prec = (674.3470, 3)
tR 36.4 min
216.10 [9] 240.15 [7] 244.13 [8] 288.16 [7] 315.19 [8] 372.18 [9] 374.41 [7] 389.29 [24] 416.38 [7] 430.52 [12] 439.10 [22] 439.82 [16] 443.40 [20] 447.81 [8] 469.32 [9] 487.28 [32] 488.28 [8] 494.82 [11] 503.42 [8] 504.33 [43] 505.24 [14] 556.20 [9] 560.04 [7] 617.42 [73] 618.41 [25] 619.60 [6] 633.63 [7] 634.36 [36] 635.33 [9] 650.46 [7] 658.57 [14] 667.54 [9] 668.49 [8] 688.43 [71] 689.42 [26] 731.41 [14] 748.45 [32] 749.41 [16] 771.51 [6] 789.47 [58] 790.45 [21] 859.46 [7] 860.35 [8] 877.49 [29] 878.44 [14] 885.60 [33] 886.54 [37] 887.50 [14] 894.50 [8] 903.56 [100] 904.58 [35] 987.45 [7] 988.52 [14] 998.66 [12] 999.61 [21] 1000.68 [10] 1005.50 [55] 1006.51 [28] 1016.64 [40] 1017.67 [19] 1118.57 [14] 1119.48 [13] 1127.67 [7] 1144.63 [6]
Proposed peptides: {"KADTAFNEQLNTALDTLR": "99%"}
Formula: C86H141N25O31
Share of listed intensity explained: 84%
Backbone bonds with an ion: 14 of 17
Measured neutral mass: 2020.019 Da
Residues the ladder does not order: K1-D3, L17-R18
Peaks accounted for: 244.13 [b5²⁺], 288.16 [y2], 315.19 [b3], 372.18 [y3-NH3], 389.29 [y3], 416.38 [b4], 469.32 [b5-H2O], 487.28 [b5], 488.28 [b5+i], 503.42 [b9²⁺], 504.33 [y4], 505.24 [y4+i], 560.04 [b10²⁺], 617.42 [y5], 618.41 [y5+i], 634.36 [b6], 635.33 [b6+i], 658.57 [b12-H2O²⁺], 667.54 [b12²⁺], 688.43 [y6], 689.42 [y6+i], 731.41 [b7-NH3], 748.45 [b7], 749.41 [b7+i], 771.51 [y7-H2O], 789.47 [y7], 790.45 [y7+i], 859.46 [b8-H2O], 860.35 [b8-NH3], 877.49 [b8], 878.44 [b8+i], 886.54 [y8-NH3], 887.50 [y8-NH3+i], 903.56 [y8], 904.58 [y8+i], 987.45 [b9-H2O], 988.52 [b9-NH3], 998.66 [y9-H2O], 999.61 [y9-NH3], 1000.68 [y9-NH3+i], 1005.50 [b9], 1006.51 [b9+i], 1016.64 [y9], 1017.67 [y9+i], 1118.57 [b10], 1127.67 [y10-NH3], 1144.63 [y10]

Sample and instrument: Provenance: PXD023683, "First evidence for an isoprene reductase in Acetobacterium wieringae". Sample details: organism: enrichment culture (Acetobacterium wieringae and Comamonas sp.); material: cells; medium: H2/bicarbonate minimal medium; treatment: no isoprene; time: 10 days. The proteins underwent trypsin digestion. Measured on Orbitrap Fusion Lumos (HCD). Expect fragment mass errors of up to 0.5 m/z.